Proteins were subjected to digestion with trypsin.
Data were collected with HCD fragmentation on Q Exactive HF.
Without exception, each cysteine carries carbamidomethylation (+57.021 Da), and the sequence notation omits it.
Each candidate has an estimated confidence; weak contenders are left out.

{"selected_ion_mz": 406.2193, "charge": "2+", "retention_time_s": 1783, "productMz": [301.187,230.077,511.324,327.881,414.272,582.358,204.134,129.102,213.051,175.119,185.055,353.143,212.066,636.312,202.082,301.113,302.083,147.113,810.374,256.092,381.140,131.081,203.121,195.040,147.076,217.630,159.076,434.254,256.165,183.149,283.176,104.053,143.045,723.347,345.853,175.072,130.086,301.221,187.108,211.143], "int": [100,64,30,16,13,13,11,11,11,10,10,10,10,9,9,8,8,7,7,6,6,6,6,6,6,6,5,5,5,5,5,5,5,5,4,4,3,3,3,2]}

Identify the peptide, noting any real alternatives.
{"DNAPLPGK": "99%"}

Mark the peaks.
y1-H2O = 129.102, y1-NH3 = 130.086, y1 = 147.113, PL-CO internal = 183.149, y2-NH3 = 187.108, a2 = 202.082, y2 = 204.134, PL internal = 211.143, b2-H2O = 212.066, b2-NH3 = 213.051, b2 = 230.077, y5^2+ = 256.165, y3-H2O = 283.176, b3 = 301.113, y3 = 301.187, b4-NH3 = 381.140, y4 = 414.272, y5 = 511.324, y6 = 582.358

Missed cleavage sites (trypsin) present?
Missed cleavages: none.

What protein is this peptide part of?
Pyruvate oxidase (BSQ50_00690, A0A3S6QYD7, Liquorilactobacillus nagelii), residues 534 to 541; number of other genes with the same peptide: 1.